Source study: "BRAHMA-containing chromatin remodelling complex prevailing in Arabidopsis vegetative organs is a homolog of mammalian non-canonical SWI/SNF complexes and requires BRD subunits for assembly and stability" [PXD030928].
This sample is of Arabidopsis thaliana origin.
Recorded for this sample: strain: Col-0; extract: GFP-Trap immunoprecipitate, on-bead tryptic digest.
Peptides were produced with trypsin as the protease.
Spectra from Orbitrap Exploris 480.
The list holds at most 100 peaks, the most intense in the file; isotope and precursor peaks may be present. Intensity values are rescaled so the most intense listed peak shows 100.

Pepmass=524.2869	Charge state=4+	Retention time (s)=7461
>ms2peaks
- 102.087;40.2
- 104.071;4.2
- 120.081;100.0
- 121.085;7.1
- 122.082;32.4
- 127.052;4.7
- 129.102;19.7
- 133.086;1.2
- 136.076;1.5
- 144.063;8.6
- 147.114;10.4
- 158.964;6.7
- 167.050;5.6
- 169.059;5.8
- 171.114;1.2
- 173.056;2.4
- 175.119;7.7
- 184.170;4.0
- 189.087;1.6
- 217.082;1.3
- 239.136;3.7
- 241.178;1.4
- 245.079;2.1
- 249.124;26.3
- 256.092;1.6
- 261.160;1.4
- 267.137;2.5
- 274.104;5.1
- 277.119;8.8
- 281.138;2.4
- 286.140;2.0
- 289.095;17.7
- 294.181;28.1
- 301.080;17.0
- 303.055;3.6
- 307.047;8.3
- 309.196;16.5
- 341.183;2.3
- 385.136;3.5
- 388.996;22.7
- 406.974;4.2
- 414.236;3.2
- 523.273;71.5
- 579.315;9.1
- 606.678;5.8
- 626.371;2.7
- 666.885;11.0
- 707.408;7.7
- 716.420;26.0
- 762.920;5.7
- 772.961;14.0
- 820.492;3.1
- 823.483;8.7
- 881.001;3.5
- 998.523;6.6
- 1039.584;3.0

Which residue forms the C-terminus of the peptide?
Lysine (K).

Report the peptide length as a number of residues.
18 residues in total.

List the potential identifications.
FEGDTLVNRIELKGIDFK
Estimated confidence: 99%

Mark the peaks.
imm F 120.081; imm F M+1 121.085; y_1-18 129.102; y_1 147.114; internal GI 171.114; internal GD 173.056; internal DT-28 189.087; internal DT 217.082; a_2 249.124; internal GDT-18 256.092; internal GDT 274.104; b_2 277.119; internal GID 286.140; y_2 294.181; internal KGID 414.236; y_5 579.315; y_16^3 606.678; y_11^2 666.885; y_6 707.408; y_12^2 716.420; y_13^2 772.961; y_7 820.492; y_14^2 823.483; y_15^2 881.001

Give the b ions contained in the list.
b2.

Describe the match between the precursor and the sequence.
The m/z calculates to 524.2862, so the error is +1.3 ppm.